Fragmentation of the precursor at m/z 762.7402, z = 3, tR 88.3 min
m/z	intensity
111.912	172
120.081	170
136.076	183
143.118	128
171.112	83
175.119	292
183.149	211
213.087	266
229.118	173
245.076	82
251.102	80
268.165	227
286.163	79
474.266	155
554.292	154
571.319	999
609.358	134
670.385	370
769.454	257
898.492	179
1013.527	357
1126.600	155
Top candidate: YSPDIGFPIGILDEVVPGLER, probability 0.90
Matched intensity: 92%; Cleavages seen: 9 of 20; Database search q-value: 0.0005; Protein match: ATPase (Synpcc7942_0181, Q31RV6); Observed mass: 2285.199 Da
Matched peaks: 120.08: immonium F, 136.08: immonium Y, 143.12: internal IG-CO, 171.11: internal IG, 175.12: y1, 213.09: internal PD, 229.12: internal DI, 245.08: internal DE, 251.10: b2, 268.17: internal PIG, 286.16: y5 2+, 474.27: y4, 554.29: y5-NH3, 571.32: y5, 609.36: internal PIGILD, 670.39: y6, 769.45: y7, 898.49: y8, 1013.53: y9, 1126.60: y10

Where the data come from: Material from Synechococcus elongatus PCC 7942 = FACHB-805 was analysed. Sample conditions: strain: PCC 7942; material: isolated thylakoid membranes; genotype: wild type; medium: BG11; treatment: growth light (40 µmol photons m-2 s-1); time: 14 days. Digested with trypsin. Spectra from Q Exactive.